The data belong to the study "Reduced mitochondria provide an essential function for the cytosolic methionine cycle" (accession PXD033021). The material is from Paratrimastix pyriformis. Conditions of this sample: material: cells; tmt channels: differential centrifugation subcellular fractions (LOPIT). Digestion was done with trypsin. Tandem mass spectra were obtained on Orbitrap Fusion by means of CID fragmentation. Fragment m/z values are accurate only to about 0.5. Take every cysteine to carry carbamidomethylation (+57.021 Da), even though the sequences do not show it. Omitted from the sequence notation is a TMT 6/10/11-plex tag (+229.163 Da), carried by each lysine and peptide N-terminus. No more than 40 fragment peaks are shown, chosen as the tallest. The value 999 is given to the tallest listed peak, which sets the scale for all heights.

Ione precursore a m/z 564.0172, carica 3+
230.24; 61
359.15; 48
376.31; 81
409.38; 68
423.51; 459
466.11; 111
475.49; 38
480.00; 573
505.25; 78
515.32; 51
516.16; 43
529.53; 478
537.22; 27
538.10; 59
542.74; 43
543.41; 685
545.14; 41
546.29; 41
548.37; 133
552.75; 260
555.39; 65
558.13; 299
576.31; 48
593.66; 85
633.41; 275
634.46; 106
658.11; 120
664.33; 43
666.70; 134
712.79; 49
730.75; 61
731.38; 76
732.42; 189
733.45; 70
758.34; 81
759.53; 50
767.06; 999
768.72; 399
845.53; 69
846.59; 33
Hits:
  EKEIVGAEK [99%]
Chemical formula: C67[13C]12H135N14[15N]3O22; Error: +1.0 ppm; Matched intensity: 41%; Cleavages seen: 6 of 8; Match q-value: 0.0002; Source protein: Cilia- and flagella-associated protein 58 (PAPYR_8556, A0ABQ8UAD3); Residues: 404-412; Protein's organism: Paratrimastix pyriformis; Neutral mass: 1689.030 Da; Order not fixed by the main ion series: K2-I4
Peaks accounted for:
230.24; 61 n/a
359.15; 48 b1
376.31; 81 y1
409.38; 68 n/a
423.51; 459 y6^2 or b3^2
466.11; 111 n/a
475.49; 38 n/a
480.00; 573 b4^2
505.25; 78 y2
515.32; 51 n/a
516.16; 43 n/a
529.53; 478 b5^2
537.22; 27 n/a
538.10; 59 n/a
542.74; 43 n/a
543.41; 685 n/a
545.14; 41 n/a
546.29; 41 n/a
548.37; 133 n/a
552.75; 260 n/a
555.39; 65 n/a
558.13; 299 n/a
576.31; 48 y3
593.66; 85 b7^2
633.41; 275 y4
634.46; 106 y4 M+1
658.11; 120 b8^2
664.33; 43 n/a
666.70; 134 y8^2
712.79; 49 n/a
730.75; 61 n/a
731.38; 76 n/a
732.42; 189 y5
733.45; 70 y5 M+1
758.34; 81 n/a
759.53; 50 n/a
767.06; 999 n/a
768.72; 399 n/a
845.53; 69 n/a
846.59; 33 n/a